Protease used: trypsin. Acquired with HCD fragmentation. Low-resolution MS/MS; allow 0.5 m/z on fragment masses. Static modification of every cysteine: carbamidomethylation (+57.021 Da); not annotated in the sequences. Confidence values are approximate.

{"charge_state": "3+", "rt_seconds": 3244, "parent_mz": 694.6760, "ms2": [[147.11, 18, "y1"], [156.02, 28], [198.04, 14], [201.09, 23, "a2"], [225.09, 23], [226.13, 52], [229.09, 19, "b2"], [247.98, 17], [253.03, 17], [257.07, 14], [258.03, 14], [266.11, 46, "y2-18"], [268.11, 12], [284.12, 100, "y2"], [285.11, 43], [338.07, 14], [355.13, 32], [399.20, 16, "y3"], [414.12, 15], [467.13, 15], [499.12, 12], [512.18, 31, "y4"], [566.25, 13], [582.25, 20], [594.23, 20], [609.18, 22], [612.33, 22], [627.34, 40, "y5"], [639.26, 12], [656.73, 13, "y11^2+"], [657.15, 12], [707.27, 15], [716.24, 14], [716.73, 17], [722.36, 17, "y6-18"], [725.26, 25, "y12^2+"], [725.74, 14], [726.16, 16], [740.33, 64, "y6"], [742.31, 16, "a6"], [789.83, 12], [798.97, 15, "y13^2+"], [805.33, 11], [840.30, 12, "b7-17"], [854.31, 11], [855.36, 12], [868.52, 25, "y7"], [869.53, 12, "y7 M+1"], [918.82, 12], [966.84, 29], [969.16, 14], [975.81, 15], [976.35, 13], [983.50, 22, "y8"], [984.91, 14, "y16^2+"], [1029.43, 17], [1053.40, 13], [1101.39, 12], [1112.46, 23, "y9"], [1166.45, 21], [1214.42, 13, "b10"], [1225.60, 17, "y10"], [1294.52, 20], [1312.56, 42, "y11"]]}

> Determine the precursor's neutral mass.
M = (m/z − 1.00728) × 3 = 2081.006 Da.

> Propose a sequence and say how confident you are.
LS[Formyl]QEFHSLEDKLDLDHK (85%)